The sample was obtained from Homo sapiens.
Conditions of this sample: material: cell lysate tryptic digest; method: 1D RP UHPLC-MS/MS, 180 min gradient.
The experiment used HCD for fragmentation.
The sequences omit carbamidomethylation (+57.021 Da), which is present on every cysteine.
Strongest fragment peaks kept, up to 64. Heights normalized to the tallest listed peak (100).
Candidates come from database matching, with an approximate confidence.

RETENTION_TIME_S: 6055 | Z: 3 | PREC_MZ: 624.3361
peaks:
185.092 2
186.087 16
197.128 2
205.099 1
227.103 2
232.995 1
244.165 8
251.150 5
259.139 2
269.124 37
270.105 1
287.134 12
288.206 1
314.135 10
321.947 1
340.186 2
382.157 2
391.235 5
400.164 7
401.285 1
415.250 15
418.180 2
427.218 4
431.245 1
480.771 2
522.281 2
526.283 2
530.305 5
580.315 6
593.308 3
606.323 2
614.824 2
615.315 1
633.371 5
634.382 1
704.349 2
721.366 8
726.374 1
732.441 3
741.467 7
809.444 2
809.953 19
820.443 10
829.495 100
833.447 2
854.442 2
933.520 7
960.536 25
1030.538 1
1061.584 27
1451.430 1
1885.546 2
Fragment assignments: {"186.087": "int(NA)", "197.128": "int(PV)", "269.124": "int(NAT-18)", "287.134": "int(NAT)", "288.206": "y(2)", "340.186": "a(3)", "401.285": "y(3)", "415.250": "y(7)^2+", "480.771": "y(8)^2+", "614.824": "y(11)-18^2+", "615.315": "y(11)-17^2+", "633.371": "y(5)", "732.441": "y(6)", "829.495": "y(7)", "960.536": "y(8)", "1061.584": "y(9)"}
Putative IDs: {"(ac)-PIDEKNATMPVTMLIR": 0.90}
Molecular formula: C81H139N21O25S2
Precursor mass error: +9.2 ppm
Bond coverage: 7 of 15
Source protein: Nuclear pore complex protein Nup50 (NUP50, Q9UKX7)
Location: 433-448
Protein's organism: Homo sapiens
Order not fixed by the main ion series: P1-A7, T12-M13, I15-R16